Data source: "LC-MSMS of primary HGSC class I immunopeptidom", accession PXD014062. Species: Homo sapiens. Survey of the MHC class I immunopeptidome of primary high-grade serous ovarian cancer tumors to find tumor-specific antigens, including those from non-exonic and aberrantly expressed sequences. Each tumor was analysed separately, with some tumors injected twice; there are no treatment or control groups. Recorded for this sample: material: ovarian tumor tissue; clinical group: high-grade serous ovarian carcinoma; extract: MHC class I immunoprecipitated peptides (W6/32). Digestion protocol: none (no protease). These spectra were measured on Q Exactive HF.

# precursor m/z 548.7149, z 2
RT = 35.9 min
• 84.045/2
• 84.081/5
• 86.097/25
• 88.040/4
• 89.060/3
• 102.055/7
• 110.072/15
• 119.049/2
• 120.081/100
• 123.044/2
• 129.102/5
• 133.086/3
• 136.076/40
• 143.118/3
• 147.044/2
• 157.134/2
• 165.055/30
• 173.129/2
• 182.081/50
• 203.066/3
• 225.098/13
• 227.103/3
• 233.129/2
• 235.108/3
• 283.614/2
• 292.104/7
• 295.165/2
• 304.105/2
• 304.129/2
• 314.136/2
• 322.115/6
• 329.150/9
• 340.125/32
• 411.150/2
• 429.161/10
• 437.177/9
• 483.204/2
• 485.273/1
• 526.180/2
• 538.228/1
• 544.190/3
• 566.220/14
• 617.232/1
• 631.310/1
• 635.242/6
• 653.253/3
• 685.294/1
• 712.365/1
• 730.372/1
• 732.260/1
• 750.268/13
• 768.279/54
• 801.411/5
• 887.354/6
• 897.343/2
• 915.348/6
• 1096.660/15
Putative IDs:
1. HSDPESDFY [near certain]
Modifications: none; Molecular formula: C48H61N11O19; Theoretical neutral mass: 1095.4145 Da; Mass error: +0.7 ppm; Backbone bonds with an ion: 7 of 8; Neutral mass: 1095.415 Da
Fragment matches: 84.045 immonium E-H2O, 88.040 immonium D, 102.055 immonium E, 110.072 immonium H, 120.081 immonium F, 136.076 immonium Y, 182.081 y1, 203.066 internal-SD, 225.098 b2, 227.103 internal-PE, 283.614 b5++, 314.136 internal-PES, 322.115 b3-H2O, 329.150 y2, 340.125 b3, 429.161 internal-SDPE, 437.177 b4, 538.228 a5, 566.220 b5, 635.242 b6-H2O, 653.253 b6, 750.268 b7-H2O, 768.279 b7, 887.354 a8, 897.343 b8-H2O, 915.348 b8